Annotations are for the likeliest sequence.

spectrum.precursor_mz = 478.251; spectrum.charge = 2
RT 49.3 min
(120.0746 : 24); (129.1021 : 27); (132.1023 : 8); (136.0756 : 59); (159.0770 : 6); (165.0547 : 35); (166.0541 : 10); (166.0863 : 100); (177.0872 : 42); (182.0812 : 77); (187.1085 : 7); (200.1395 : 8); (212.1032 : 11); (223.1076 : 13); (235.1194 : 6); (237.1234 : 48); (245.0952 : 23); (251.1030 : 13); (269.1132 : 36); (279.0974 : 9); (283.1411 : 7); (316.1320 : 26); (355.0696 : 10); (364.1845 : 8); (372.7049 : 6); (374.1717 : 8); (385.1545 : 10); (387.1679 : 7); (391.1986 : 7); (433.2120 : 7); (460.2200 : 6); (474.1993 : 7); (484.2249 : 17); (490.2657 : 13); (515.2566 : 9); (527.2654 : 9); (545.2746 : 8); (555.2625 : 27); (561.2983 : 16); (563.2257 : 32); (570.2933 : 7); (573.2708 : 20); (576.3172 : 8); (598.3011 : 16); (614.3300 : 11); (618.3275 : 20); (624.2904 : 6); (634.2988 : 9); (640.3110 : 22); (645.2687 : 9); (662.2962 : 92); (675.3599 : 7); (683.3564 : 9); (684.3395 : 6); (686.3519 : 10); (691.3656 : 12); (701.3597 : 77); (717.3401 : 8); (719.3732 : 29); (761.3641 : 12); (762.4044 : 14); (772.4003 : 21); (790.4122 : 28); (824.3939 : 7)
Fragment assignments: 166.0863 y1 +F; 237.1234 y2 +A; 391.1986 b3 +KFD; 490.2657 b4 +V; 561.2983 b5 +A; 618.3275 b6 +G; 719.3732 b7 +T; 790.4122 b8 +A; 374.1717 b3-NH3; 701.3597 b7-H2O; 772.4003 b8-H2O; 433.2120 int. FDVA
Candidate peptides:
* KFDVAGTAF | 99%
Mods: none; Monoisotopic mass: 954.4811 Da; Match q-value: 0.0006; Source protein: A disintegrin and metalloproteinase with thrombospondin motifs 6 (ADAMTS6, Q9UKP5); Position in protein: 779-787; Organism: Homo sapiens

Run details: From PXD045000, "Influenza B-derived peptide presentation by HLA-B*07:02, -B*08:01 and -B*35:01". Sample origin: Homo sapiens. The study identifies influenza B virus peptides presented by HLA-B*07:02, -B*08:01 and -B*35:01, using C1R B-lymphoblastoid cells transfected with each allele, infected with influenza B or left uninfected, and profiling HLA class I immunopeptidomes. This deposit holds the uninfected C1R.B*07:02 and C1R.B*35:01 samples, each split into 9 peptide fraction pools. Recorded for this sample: strain: C1R.B*35:01; material: B-lymphoblastoid cells; genotype: transfected with HLA-B*35:01; treatment: uninfected; extract: HLA class I peptides immunopurified with W6/32 antibody; fraction: pool 1. Protease treatment was omitted before the peptides were measured. Recorded on Q Exactive.